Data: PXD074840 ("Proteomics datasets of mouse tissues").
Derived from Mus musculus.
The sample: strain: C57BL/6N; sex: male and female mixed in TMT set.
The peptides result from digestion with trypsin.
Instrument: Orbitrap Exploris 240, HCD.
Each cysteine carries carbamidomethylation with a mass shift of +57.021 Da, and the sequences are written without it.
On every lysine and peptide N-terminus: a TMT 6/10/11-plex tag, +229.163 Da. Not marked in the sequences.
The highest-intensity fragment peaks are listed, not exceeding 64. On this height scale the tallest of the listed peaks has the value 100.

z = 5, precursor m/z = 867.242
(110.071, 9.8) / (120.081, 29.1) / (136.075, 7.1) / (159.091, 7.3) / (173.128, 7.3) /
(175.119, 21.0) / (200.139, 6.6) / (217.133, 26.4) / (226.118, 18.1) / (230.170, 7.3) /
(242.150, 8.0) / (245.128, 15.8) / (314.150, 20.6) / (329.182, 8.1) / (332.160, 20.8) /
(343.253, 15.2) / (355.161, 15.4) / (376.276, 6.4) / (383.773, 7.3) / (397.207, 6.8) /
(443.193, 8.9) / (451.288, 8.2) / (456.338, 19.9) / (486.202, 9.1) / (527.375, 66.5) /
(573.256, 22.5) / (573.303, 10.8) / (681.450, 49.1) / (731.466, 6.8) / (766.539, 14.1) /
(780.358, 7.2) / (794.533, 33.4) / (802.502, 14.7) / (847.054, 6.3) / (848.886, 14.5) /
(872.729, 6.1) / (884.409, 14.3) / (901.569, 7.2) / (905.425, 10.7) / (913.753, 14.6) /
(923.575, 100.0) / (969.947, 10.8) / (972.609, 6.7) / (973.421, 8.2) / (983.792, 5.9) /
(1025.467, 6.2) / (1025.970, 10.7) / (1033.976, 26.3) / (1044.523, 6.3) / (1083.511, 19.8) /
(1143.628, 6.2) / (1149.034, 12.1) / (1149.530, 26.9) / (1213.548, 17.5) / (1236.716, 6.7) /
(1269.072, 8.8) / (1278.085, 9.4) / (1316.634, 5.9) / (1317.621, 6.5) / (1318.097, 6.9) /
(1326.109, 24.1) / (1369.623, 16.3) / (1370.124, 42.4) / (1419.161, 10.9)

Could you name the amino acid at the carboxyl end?
Residue: arginine (R).

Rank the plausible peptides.
ILAPGIEPFSLQVSPQEMVQEIHQVLMDREDTCHR (99%)

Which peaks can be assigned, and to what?
175.119 y1 | 573.256 y4 | 973.421 y7 | 780.358 y12++ | 848.886 y13++ | 905.425 y14++ | 969.947 y15++ | 1033.976 y16++ | 1083.511 y17++ | 1149.034 y18++ | 1213.548 y19++ | 1326.109 y21++ | 884.409 y21+++ | 1369.623 y22++ | 1419.161 y23++ | 343.253 b1 | 456.338 b2 | 527.375 b3 | 681.450 b5 | 794.533 b6 | 923.575 b7 | 1025.467 y16-NH3++ | 1269.072 y20-NH3++ | 1236.716 b10-H2O | 766.539 a6 | 217.133 int(PF-CO) | 226.118 int(PQ) | 242.150 int(LQ) | 245.128 int(PF) | 314.150 int(PFS-H2O) | 329.182 int(SLQ) | 332.160 int(PFS) | 355.161 int(PQE) | 397.207 int(PGIE) | 486.202 int(PQEM) | 573.303 int(PFSLQ) | 110.071 H immonium | 120.081 F immonium | 230.170 intact tag | 1025.970 y16-NH3++ 13C | 1149.530 y18++ 13C | 1370.124 y22++ 13C
Probably co-isolated: FGLALAVAGGVVNSALYNVDAGHR (3+, m/z 867.48): 731.466 b5 | 802.502 b6 | 901.569 b7 | 972.609 b8 | 1044.523 y9 | 1316.634 y12